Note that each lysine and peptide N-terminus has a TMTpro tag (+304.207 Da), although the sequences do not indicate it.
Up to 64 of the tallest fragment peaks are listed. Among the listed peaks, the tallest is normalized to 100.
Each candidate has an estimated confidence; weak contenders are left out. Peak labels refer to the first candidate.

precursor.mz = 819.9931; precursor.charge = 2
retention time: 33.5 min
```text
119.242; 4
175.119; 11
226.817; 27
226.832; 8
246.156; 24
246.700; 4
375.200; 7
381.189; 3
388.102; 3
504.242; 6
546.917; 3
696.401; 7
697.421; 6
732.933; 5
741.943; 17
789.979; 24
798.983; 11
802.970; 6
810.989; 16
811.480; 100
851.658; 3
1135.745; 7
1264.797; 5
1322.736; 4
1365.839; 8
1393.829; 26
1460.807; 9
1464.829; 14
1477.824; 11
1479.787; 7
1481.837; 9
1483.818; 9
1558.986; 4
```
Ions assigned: 175.119 -> y1 +R, 246.156 -> y2 +A, 375.200 -> y3 +E, 504.242 -> y4 +E, 1135.745 -> b4, 1264.797 -> b5 +E, 1393.829 -> b6 +E, 697.421 -> b6 2+, 732.933 -> b7 2+ +A, 1365.839 -> a6, 810.989 -> precursor-H2O 2+, 811.480 -> precursor-NH3 2+
Proposed peptide: RKLEEEAR 90%
Monoisotopic mass: 1637.9710 Da | Precursor mass error: +0.4 ppm | Intensity explained: 54% | Bond coverage: 4 of 7

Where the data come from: The peptides come from proteins digested with trypsin. Analysis was carried out on Orbitrap Fusion Lumos.